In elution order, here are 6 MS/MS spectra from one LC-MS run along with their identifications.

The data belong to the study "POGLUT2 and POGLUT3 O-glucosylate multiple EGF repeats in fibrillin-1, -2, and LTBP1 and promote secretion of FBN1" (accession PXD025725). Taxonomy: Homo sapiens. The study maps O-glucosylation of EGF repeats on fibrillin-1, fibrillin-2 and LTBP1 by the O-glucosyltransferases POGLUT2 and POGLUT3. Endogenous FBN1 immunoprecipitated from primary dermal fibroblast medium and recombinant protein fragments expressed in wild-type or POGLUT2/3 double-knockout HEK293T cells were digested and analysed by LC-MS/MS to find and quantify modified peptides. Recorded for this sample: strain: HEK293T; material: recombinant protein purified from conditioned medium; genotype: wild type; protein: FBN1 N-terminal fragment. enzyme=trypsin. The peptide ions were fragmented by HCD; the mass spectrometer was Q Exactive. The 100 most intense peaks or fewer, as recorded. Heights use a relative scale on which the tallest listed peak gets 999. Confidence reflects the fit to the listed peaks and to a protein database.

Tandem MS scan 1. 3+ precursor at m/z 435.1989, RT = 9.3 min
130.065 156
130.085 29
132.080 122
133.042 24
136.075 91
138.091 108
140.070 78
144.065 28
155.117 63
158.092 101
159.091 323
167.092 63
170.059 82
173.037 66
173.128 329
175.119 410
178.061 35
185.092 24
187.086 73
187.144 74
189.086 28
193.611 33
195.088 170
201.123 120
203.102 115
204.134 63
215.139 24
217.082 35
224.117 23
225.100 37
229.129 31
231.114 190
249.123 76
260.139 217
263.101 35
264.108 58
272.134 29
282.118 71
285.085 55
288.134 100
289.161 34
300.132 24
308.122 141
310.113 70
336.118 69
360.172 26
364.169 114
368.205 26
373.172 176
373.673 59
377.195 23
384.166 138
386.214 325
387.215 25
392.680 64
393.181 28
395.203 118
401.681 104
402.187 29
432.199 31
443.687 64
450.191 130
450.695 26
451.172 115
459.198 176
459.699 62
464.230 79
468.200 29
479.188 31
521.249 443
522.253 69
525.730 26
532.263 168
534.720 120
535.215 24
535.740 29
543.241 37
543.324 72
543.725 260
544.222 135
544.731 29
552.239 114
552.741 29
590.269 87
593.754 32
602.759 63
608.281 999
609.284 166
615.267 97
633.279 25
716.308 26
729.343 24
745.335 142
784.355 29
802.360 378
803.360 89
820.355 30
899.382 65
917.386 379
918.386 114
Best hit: VTWDGHSGSMAR 99%
Calculated mass: 1302.5775 Da
Protein match: Splicing factor 3A subunit 1 (SF3A1, Q15459)
Annotated peaks: y1 = 175.119, y3 = 377.195, y4 = 464.230, y5 = 521.249, y6 = 608.281, y7 = 745.335, y7 2+ = 373.172, y8 = 802.360, y8 2+ = 401.681, y9 = 917.386, y9 2+ = 459.198, y10 2+ = 552.239, y11 2+ = 602.759, b2 = 201.123, y1-NH3 = 158.092, y2-NH3 = 229.129, y3-NH3 = 360.172, y6-H2O = 590.269, y7-H2O 2+ = 364.169, y8-H2O = 784.355, y8-H2O 2+ = 392.680, y9-H2O = 899.382, y9-H2O 2+ = 450.191, y10-NH3 2+ = 543.725, y11-H2O 2+ = 593.754, a2 = 173.128, int(GH-CO) = 167.092, int(GH) = 195.088, int(HS) = 225.100, int(TW-CO) = 260.139, int(GHS-H2O) = 264.108, int(GHS) = 282.118, int(TW) = 288.134, int(DGH) = 310.113, imm(W) = 159.091, y7 2+ iso1 = 373.673, y8-H2O 2+ iso1 = 393.181, y8 2+ iso1 = 402.187, y9-H2O 2+ iso1 = 450.695, y9 2+ iso1 = 459.699, y5 iso1 = 522.253, y10-NH3 2+ iso1 = 544.222, y10 2+ iso1 = 552.741, y6 iso1 = 609.284, y8 iso1 = 803.360, y9 iso1 = 918.386

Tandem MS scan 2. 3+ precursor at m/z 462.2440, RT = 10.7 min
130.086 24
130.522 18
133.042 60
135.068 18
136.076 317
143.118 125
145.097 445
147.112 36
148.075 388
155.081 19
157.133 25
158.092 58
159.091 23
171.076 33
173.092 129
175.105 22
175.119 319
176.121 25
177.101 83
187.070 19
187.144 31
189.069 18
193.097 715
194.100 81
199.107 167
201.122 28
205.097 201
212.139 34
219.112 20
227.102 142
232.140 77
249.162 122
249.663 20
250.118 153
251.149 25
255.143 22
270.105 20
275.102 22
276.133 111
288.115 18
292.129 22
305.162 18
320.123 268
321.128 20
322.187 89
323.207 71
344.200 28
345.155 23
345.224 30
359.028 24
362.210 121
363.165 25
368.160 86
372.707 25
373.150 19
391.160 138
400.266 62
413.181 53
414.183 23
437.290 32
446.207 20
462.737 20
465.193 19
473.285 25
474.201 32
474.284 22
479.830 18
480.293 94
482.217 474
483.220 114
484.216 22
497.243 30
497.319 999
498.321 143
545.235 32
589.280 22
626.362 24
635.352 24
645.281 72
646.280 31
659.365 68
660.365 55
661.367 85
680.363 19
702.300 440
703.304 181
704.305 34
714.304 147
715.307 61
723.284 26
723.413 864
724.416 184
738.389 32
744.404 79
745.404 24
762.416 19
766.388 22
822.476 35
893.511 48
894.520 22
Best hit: TADGFAVPEPPKR 99%
Calculated mass: 1383.7147 Da
Protein match: ATP-dependent RNA helicase DDX42 (DDX42, Q86XP3)
Annotated peaks: y1 = 175.119, y3 = 400.266, y4 = 497.319, y4 2+ = 249.162, y5 = 626.362, y6 = 723.413, y6 2+ = 362.210, y7 = 822.476, y8 = 893.511, b2 = 173.092, b3 = 288.115, y1-NH3 = 158.092, y4-NH3 = 480.293, b2-H2O = 155.081, b3-H2O = 270.105, b5-H2O = 474.201, b6-H2O = 545.235, a2 = 145.097, int(GFA) = 276.133, int(DGF) = 320.123, int(PPK) = 323.207, int(ADGF) = 391.160, y1 iso1 = 176.121, y4 2+ iso1 = 249.663, int(DGF) iso1 = 321.128, y4 iso1 = 498.321, y6 iso1 = 724.416, y8 iso1 = 894.520

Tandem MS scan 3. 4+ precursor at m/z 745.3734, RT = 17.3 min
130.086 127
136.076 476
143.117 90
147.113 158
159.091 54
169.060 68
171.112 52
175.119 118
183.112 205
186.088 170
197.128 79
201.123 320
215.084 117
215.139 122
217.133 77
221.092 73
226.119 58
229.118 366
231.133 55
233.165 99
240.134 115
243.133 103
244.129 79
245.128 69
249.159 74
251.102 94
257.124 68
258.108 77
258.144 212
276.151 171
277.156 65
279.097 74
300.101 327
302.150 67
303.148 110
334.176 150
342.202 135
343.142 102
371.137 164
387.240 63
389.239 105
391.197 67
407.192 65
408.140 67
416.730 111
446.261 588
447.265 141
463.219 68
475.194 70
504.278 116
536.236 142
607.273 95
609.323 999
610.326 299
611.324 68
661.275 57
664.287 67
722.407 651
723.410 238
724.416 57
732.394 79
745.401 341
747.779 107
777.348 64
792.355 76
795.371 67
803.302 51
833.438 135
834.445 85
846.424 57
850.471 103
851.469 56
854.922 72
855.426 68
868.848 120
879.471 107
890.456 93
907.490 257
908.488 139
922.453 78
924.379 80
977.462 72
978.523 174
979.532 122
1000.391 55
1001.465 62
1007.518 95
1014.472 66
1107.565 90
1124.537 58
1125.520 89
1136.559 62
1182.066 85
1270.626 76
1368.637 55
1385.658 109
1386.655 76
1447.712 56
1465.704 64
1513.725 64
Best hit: LDIFKDFQEETVKDYEAGQLYGLEK 99%
Calculated mass: 2977.4597 Da
Protein match: La-related protein 1 (LARP1, Q6PKG0)
Annotated peaks: y1 = 147.113, y2 = 276.151, y3 = 389.239, y4 = 446.261, y5 = 609.323, y6 = 722.407, y7 = 850.471, y8 = 907.490, y9 = 978.523, y10 = 1107.565, y11 = 1270.626, y12 = 1385.658, b2 = 229.118, b3 = 342.202, b6 = 732.394, b8 = 1007.518, b9 = 1136.559, b12 = 1465.704, b14 2+ = 854.922, y1-NH3 = 130.086, y2-H2O = 258.144, y7-NH3 = 833.438, y7-H2O 2+ = 416.730, y8-NH3 = 890.456, y12-NH3 = 1368.637, b12-H2O = 1447.712, a2 = 201.123, int(GL-CO) = 143.117, int(GL) = 171.112, int(GQ) = 186.088, int(LE-CO) = 215.139, int(YG) = 221.092, int(LE) = 243.133, int(KD) = 244.129, int(LY-CO) = 249.159, int(DY-CO) = 251.102, int(AGQ) = 257.124, int(QE) = 258.108, int(LY) = 277.156, int(DY) = 279.097, int(LYG) = 334.176, int(FKD) = 391.197, int(KDY) = 407.192, int(DYE) = 408.140, int(YGLE) = 463.219, int(DIFK) = 504.278, int(KDYE) = 536.236, imm(Y) = 136.076, y4 iso1 = 447.265, y5 iso1 = 610.326, y6 iso1 = 723.410, y6 iso2 = 724.416, y7-NH3 iso1 = 834.445, y7 iso1 = 851.469, b14 2+ iso1 = 855.426, y8 iso1 = 908.488, y9 iso1 = 979.532, y12 iso1 = 1386.655

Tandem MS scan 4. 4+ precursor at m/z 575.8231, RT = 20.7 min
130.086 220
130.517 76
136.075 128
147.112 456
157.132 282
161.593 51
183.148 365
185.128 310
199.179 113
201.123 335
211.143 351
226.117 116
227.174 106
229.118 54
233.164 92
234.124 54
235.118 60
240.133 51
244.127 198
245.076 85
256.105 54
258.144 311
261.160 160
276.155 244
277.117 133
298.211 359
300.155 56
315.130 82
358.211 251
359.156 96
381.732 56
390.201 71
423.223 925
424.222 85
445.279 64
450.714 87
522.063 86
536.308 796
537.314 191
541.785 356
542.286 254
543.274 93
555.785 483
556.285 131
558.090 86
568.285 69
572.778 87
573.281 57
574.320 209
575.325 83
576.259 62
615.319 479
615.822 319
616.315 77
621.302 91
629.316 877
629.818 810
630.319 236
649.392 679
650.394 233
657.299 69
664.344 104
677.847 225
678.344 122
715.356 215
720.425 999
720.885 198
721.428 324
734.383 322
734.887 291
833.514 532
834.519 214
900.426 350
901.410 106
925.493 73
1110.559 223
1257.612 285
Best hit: DKDAIYGHPLFPLLALIFEK 99%
Calculated mass: 2299.2616 Da
Protein match: Homeobox protein Meis1 (MEIS1, O00470)
Annotated peaks: y1 = 147.112, y2 = 276.155, y3 = 423.223, y4 = 536.308, y5 = 649.392, y6 = 720.425, y7 = 833.514, b2 = 244.127, b3 = 359.156, b5 = 543.274, b8 = 900.426, b8 2+ = 450.714, b10 = 1110.559, b10 2+ = 555.785, b11 = 1257.612, b11 2+ = 629.316, b12 2+ = 677.847, b13 2+ = 734.383, y1-NH3 = 130.086, y2-H2O = 258.144, b2-H2O = 226.117, int(AI-CO) = 157.132, int(PL-CO) = 183.148, int(AI) = 185.128, int(LL-CO) = 199.179, int(PL) = 211.143, int(LL) = 227.174, int(LF-CO) = 233.164, int(HP) = 235.118, int(LF) = 261.160, int(FE) = 277.117, int(LLA) = 298.211, int(DAI) = 300.155, int(PLF) = 358.211, int(IFE) = 390.201, int(ALIF) = 445.279, imm(Y) = 136.075, y3 iso1 = 424.222, y4 iso1 = 537.314, b10 2+ iso1 = 556.285, b11 2+ iso1 = 629.818, b11 2+ iso2 = 630.319, y5 iso1 = 650.394, b12 2+ iso1 = 678.344, y6 iso1 = 721.428, b13 2+ iso1 = 734.887, y7 iso1 = 834.519

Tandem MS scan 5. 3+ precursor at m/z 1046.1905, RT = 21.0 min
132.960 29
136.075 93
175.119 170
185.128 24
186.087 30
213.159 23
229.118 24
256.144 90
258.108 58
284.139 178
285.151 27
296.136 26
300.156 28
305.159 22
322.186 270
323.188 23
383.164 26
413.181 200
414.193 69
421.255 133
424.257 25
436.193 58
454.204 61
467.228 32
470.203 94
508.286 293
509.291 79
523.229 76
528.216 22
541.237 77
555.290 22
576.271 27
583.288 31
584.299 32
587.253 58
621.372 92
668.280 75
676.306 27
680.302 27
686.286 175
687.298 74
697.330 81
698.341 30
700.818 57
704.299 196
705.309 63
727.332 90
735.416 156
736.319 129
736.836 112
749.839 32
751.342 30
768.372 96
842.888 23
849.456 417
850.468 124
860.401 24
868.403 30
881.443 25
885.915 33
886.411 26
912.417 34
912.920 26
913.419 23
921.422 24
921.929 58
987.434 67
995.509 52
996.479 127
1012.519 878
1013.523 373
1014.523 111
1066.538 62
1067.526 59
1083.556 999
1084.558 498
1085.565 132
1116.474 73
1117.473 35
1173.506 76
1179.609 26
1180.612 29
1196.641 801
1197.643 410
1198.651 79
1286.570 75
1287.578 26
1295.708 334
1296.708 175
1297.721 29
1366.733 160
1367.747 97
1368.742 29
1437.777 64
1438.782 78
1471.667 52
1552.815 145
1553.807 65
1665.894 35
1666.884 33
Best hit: ASHSASYPWEGLNALDAAVLAYNNLSVFR 99%
Calculated mass: 3135.5414 Da
Protein match: Xaa-Arg dipeptidase (PM20D2, Q8IYS1)
Annotated peaks: y1 = 175.119, y2 = 322.186, y3 = 421.255, y4 = 508.286, y5 = 621.372, y6 = 735.416, y7 = 849.456, y8 = 1012.519, y9 = 1083.556, y10 = 1196.641, y11 = 1295.708, y12 = 1366.733, y13 = 1437.777, y14 = 1552.815, y15 = 1665.894, b3 = 296.136, b4 = 383.164, b5 = 454.204, b6 = 541.237, b7 = 704.299, b9 = 987.434, b10 = 1116.474, b11 = 1173.506, b11 2+ = 587.253, b12 = 1286.570, b13 2+ = 700.818, b14 = 1471.667, b17 2+ = 885.915, b18 2+ = 921.422, y2-NH3 = 305.159, y9-NH3 = 1066.538, y10-NH3 = 1179.609, b5-H2O = 436.193, b6-H2O = 523.229, b7-H2O = 686.286, b14-H2O 2+ = 727.332, b18-H2O 2+ = 912.417, a7 = 676.306, int(AL) = 185.128, int(NA) = 186.087, int(VL) = 213.159, int(LD) = 229.118, int(PW-CO) = 256.144, int(DAA) = 258.108, int(PW) = 284.139, int(EGL) = 300.156, int(PWE) = 413.181, int(PWEG) = 470.203, int(PWEGL) = 583.288, int(PWEGLN) = 697.330, imm(Y) = 136.075, y2 iso1 = 323.188, y4 iso1 = 509.291, b17 2+ iso1 = 886.411, b18-H2O 2+ iso1 = 912.920, b18-H2O 2+ iso2 = 913.419, y8 iso1 = 1013.523, y8 iso2 = 1014.523, y9 iso1 = 1084.558, y9 iso2 = 1085.565, b10 iso1 = 1117.473, y10-NH3 iso1 = 1180.612, y10 iso1 = 1197.643, y10 iso2 = 1198.651, b12 iso1 = 1287.578, y11 iso1 = 1296.708, y11 iso2 = 1297.721, y12 iso1 = 1367.747, y12 iso2 = 1368.742, y13 iso1 = 1438.782, y14 iso1 = 1553.807, y15 iso1 = 1666.884

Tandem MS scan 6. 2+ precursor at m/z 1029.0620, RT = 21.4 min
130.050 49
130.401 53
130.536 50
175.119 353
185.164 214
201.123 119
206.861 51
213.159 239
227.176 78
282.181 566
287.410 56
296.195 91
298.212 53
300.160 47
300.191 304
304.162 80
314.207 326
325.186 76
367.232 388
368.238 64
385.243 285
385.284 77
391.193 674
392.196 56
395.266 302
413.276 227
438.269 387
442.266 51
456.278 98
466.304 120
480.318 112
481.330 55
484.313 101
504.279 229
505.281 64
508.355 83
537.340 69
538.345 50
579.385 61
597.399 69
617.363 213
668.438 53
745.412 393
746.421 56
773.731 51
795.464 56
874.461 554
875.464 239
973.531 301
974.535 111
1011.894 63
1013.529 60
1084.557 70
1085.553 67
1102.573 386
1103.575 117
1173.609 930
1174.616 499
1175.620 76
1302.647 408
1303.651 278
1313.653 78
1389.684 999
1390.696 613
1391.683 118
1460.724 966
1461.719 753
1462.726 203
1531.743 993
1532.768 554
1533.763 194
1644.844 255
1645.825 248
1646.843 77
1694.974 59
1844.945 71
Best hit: IVSLLAASEAEVEQLLSER 99%
Calculated mass: 2056.1052 Da
Protein match: Legumain (LGMN, Q99538)
Annotated peaks: y1 = 175.119, y2 = 304.162, y3 = 391.193, y4 = 504.279, y5 = 617.363, y6 = 745.412, y7 = 874.461, y8 = 973.531, y9 = 1102.573, y10 = 1173.609, y11 = 1302.647, y12 = 1389.684, y13 = 1460.724, y14 = 1531.743, y15 = 1644.844, y17 = 1844.945, b2 = 213.159, b3 = 300.191, b4 = 413.276, b6 = 597.399, b7 = 668.438, y9-H2O = 1084.557, b3-H2O = 282.181, b4-H2O = 395.266, b5-H2O = 508.355, b6-H2O = 579.385, a2 = 185.164, int(SL) = 201.123, int(LL) = 227.176, int(SLL-H2O) = 296.195, int(LLA) = 298.212, int(SLL) = 314.207, int(SLLA) = 385.243, int(QLLS) = 442.266, y3 iso1 = 392.196, y4 iso1 = 505.281, y6 iso1 = 746.421, y7 iso1 = 875.464, y8 iso1 = 974.535, y9-H2O iso1 = 1085.553, y9 iso1 = 1103.575, y10 iso1 = 1174.616, y10 iso2 = 1175.620, y11 iso1 = 1303.651, y12 iso1 = 1390.696, y13 iso1 = 1461.719, y13 iso2 = 1462.726